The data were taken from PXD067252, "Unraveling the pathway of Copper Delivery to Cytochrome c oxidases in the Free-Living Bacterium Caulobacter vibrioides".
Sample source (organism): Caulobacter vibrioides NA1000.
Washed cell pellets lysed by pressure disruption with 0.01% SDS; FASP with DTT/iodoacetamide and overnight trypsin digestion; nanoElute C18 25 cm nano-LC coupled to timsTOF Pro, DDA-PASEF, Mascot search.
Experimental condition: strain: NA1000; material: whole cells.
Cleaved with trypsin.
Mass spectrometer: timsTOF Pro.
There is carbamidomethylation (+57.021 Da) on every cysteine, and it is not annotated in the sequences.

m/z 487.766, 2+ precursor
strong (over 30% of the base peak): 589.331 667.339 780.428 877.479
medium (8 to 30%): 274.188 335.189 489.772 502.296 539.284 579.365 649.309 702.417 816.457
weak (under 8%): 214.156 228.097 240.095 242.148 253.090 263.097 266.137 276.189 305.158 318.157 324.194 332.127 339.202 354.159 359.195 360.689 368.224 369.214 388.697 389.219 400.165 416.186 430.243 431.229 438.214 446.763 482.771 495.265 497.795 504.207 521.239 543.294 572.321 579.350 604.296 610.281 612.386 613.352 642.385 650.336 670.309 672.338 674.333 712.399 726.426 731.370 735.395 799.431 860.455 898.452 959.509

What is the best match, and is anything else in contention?
SANISIDVR
Estimated probability: 0.99
Alternatives: none found

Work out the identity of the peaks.
* 589.331 = y5
* 816.457 = y7
* 274.188 = y2
* 702.417 = y6
* 502.296 = y4
* 389.219 = y3
* 799.431 = y7-NH3